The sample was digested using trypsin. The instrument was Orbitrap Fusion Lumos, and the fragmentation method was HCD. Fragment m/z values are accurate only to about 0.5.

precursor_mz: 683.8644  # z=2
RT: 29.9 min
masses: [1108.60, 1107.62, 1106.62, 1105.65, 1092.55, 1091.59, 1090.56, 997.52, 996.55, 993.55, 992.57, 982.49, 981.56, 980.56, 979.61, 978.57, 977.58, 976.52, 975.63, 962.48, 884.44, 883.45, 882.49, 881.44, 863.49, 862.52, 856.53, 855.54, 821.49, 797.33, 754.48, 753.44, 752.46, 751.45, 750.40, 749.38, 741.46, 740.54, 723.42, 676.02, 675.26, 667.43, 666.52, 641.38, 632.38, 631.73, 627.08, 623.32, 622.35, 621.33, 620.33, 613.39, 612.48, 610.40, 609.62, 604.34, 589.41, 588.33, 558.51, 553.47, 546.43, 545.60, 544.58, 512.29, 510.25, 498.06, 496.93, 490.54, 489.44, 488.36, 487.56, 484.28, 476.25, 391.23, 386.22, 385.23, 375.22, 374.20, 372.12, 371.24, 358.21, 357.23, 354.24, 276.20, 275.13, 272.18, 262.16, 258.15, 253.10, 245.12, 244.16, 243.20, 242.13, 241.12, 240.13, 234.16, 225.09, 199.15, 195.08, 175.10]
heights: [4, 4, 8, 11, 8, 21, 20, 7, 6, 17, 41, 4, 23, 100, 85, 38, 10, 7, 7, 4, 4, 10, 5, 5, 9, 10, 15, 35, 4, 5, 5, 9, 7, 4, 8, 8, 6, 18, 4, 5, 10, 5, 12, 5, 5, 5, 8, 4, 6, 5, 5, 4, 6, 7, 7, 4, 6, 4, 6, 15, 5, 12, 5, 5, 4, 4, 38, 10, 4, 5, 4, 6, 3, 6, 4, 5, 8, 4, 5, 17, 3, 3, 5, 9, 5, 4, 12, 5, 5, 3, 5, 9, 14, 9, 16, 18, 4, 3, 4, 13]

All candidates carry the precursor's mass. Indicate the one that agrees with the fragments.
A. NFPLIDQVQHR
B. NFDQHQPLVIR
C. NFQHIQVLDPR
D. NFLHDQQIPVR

NFLHDQQIPVR (D). b and y ions matched: 7 for A, 9 for B, 10 for C and 16 for D.

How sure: confident
Ions assigned:
| m/z | ion |
|---|---|
| 175.10 | y1 |
| 234.16 | a2 |
| 262.16 | b2 |
| 354.24 | y3-NH3 |
| 357.23 | b3-H2O |
| 371.24 | y3 |
| 372.12 | y3 iso1 |
| 375.22 | b3 |
| 496.93 | y8 2+ |
| 512.29 | b4 |
| 553.47 | y9 2+ |
| 610.40 | b5-NH3 |
| 612.48 | y5 |
| 723.42 | y6-NH3 |
| 740.54 | y6 |
| 741.46 | y6 iso1 |
| 855.54 | y7 |
| 856.53 | y7 iso1 |
| 883.45 | b7 |
| 884.44 | b7 iso1 |
| 978.57 | b8-H2O |
| 992.57 | y8 |
| 993.55 | y8 iso1 |
| 996.55 | b8 |
| 1105.65 | y9 |
| 1106.62 | y9 iso1 |